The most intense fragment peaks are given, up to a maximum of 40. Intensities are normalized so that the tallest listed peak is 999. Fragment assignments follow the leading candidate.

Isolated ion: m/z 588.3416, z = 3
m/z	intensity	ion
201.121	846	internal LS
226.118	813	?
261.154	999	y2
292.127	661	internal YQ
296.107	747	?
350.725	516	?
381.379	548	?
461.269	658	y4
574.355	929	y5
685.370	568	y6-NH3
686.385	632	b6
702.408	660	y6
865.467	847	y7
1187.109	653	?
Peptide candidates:
- LAEKFPVLYQLSLNK - probable, 90%
Modifications: none | Elemental formula: C84H135N19O22 | Theoretical neutral mass: 1762.0029 Da | Precursor error: +0.0 ppm | Bonds covered: 6 of 14 | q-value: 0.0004 | Residues whose order the peaks leave open: L1-P6, V7-L8, S12-L13, N14-K15

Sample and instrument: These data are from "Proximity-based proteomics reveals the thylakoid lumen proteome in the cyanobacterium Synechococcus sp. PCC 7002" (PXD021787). The study's record names Synechococcus sp. and Picosynechococcus sp. PCC 7002. Experimental condition: strain: PCC 7002; material: cells; medium: A+ medium, 37 °C, continuous light; treatment: biotin-phenol 2.5 mM 30 min then H2O2 10 mM 1 min (APEX2 labelling); extract: streptavidin enrichment of biotinylated proteins, on-bead trypsin digest. Proteins were digested with trypsin. Spectra were acquired on Q Exactive HF-X. Note that fragments of known charge are reported as if singly charged.